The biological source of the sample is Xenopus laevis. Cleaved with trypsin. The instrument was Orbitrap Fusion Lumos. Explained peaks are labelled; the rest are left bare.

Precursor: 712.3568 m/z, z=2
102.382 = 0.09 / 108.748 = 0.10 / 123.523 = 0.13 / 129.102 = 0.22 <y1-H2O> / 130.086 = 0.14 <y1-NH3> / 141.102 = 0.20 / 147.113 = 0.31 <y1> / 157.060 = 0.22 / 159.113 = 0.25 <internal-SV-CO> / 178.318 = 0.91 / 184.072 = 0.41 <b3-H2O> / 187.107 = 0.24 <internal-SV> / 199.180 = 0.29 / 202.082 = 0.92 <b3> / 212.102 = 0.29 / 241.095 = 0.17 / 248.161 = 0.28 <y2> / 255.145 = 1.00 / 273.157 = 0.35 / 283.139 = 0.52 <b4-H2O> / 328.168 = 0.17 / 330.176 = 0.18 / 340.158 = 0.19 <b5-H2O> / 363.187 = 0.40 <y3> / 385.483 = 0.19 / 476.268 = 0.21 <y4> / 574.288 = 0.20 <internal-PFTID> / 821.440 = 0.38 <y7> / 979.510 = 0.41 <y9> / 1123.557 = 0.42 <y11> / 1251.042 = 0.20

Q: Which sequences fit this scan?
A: GGSVGSSAPFTIDTK
Assignment confidence: 0.99
Other contenders: none

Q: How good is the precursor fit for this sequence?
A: Calculated m/z: 712.3568; error: 0.0 ppm.